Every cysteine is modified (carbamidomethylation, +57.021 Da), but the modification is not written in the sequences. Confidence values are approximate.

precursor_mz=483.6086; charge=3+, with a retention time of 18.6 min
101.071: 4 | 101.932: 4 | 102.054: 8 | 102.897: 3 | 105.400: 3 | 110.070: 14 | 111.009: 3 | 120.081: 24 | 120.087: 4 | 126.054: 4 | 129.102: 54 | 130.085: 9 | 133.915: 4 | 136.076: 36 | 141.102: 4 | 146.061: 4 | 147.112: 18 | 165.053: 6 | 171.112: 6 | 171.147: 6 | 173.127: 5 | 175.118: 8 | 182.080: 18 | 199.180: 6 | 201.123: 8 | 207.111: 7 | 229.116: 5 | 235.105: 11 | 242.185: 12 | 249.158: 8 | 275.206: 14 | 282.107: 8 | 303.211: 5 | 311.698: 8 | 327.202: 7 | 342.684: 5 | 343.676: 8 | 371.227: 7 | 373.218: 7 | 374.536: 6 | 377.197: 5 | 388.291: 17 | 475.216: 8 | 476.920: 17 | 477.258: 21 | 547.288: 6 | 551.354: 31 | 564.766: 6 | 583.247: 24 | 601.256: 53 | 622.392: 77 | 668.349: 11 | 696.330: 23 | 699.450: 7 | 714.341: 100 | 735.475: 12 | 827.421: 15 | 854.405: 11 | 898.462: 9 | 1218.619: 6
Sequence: EERADLIAYLKK, near certain, 99%
Modified residues: none
Calculated mass: 1447.8035 Da
Intensity explained: 65%
Backbone bonds with an ion: 7 of 11
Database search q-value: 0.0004
Protein: Cytochrome c (CYCS, P99999)
Location: 90-101
Protein's organism: Homo sapiens
Precursor neutral mass: 1447.804 Da
Stretches of unproven order: E1-D5
What each peak is: 102.05: a1, 129.10: y1-H2O, 130.09: y1-NH3, 136.08: Imm-Y, 147.11: y1, 201.12: internal-DL-CO, 229.12: internal-DL, 235.11: b4-NH3^2, 242.19: internal-LK, 275.21: y2, 311.70: y5^2, 388.29: y3, 551.35: y4, 583.25: b5-H2O, 601.26: b5, 622.39: y5, 696.33: b6-H2O, 714.34: b6, 735.48: y6, 827.42: b7, 898.46: b8

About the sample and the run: The sample analysed here came from Homo sapiens. The study assesses protamine isoforms and post-translational modifications in human sperm to find how they differ in infertile men with reduced sperm motility or low sperm count. Sperm from fertile normozoospermic men, infertile asthenozoospermic men and infertile oligoasthenoteratozoospermic men were analysed by top-down and bottom-up LC-MS. These bottom-up runs digest gel-isolated protamine bands with trypsin, chymotrypsin or elastase. Hypotonic sperm lysis, reduction/alkylation, HCl acid extraction and TCA precipitation of protamines; SDS-PAGE protamine 1/2 bands digested with trypsin, chymotrypsin or elastase; nanoLC C18 30 min gradient, Orbitrap Fusion Lumos data-dependent MS/MS. The sample: material: sperm; extract: acid-extracted protamines, gel bands of protamine 1 and 2. Enzymatic digestion was performed using trypsin. What were the spectra measured on? Orbitrap Fusion Lumos.